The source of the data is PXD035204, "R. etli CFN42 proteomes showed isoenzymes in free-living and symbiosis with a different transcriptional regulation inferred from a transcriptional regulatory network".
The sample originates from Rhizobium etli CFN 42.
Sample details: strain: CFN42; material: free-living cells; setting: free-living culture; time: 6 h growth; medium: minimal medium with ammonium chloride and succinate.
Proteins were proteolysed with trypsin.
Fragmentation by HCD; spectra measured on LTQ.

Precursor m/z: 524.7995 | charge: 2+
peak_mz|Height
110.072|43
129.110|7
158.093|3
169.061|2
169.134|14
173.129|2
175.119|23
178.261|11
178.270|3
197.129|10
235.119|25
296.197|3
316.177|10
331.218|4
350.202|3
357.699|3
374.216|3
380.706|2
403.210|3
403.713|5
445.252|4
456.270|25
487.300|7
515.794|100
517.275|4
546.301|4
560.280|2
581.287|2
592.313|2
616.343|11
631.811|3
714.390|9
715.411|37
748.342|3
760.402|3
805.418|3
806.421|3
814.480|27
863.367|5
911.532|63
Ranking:
* HPVVEQALR - 99%
Mods: none; Elemental formula: C46H77N15O13; Matched intensity: 81%; Bond coverage: 6 of 8; Source protein: DNA mismatch repair protein MutS (mutS, Q2KD76); Residues: 624-632; Protein's organism: Rhizobium etli; Observed mass: 1047.584 Da; Order not shown by the fragments: Q6-L8
Annotation: 110.072 immonium H | 158.093 y1-NH3 | 169.134 internal PV-CO | 175.119 y1 | 197.129 internal PV | 235.119 b2 | 296.197 internal PVV | 316.177 b3-H2O | 456.270 y8++ | 487.300 y4 | 515.794 precursor-H2O++ | 616.343 y5 | 715.411 y6 | 814.480 y7 | 911.532 y8